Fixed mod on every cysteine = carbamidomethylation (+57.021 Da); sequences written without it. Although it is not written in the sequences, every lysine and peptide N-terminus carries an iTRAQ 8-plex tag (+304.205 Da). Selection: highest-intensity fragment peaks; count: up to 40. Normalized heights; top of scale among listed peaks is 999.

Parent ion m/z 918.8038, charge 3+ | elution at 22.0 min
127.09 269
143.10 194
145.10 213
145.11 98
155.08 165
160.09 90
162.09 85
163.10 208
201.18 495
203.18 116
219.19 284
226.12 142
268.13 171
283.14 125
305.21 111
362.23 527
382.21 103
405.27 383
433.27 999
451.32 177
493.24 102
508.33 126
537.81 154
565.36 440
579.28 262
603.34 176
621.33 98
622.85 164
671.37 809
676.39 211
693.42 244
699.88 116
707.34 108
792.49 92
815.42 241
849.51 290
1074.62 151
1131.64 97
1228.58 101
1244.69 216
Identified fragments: int GP-CO (127.09), int GP (155.08), int PQ (226.12), int P(+15.99)GP (268.13), int QGP (283.14), cleaved tag (305.21), b1 (362.23), int PQGV (382.21), a2 (405.27), b2 (433.27), y1 (451.32), y2 (508.33), y8++ (537.81), y3 (565.36), b4 (603.34), y10++ (622.85), y11++ (671.37), y4-NH3 (676.39), y4 (693.42), y12++ (699.88), y5 (792.49), b6 (815.42), y6 (849.51), y8 (1074.62), y9 (1131.64), b11 (1228.58), y10 (1244.69)
Likeliest peptide: GAP(+15.99)GPDGNNGAQGPP(+15.99)GPQGVQGGK (0.75)
Observed mass: 2753.390 Da

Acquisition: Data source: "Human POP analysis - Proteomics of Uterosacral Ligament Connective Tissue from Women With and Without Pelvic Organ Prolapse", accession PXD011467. Taxonomy: Homo sapiens. The sample: material: uterosacral ligament connective tissue. Digest: trypsin. Instrument for these spectra: Q Exactive.